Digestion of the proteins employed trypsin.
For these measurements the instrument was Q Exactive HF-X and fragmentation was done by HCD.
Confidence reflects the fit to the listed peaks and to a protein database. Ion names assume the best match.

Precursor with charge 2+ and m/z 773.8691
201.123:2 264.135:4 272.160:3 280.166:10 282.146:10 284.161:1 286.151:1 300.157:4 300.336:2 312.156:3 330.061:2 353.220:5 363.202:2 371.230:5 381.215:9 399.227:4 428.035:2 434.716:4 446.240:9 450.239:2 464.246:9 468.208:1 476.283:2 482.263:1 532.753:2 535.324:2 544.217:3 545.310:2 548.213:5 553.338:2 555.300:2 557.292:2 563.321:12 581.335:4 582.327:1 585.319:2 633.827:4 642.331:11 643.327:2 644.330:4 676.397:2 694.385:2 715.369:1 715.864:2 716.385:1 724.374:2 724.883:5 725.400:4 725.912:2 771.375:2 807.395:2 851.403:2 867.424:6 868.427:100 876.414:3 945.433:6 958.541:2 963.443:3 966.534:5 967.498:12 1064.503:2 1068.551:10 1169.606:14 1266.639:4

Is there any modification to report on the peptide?
Yes (phosphorylation on S1 and a heavy SILAC label on R13).

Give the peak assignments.
555.300 [y4], 642.331 [y5], 771.375 [y6], 868.427 [y7], 434.716 [y7^2], 967.498 [y8], 1068.551 [y9], 1266.639 [y11], 633.827 [y11^2], 851.403 [y7-NH3], 280.166 [b3-H3PO4], 381.215 [b4-H3PO4], 482.263 [b5-H3PO4], 581.335 [b6-H3PO4], 724.883 [parent-H3PO4^2], 201.123 [internal-TV], 282.146 [internal-PTT-H2O], 300.157 [internal-PTT], 399.227 [internal-PTTV]

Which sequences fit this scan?
S[Phospho]LPTTVPESPNYR[Label:13C(6)] [0.99]

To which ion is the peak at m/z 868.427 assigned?
m/z 868.427 corresponds to y7, i.e. the last 7 residues (PESPNYR), charge 1+.

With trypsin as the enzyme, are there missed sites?
There are none.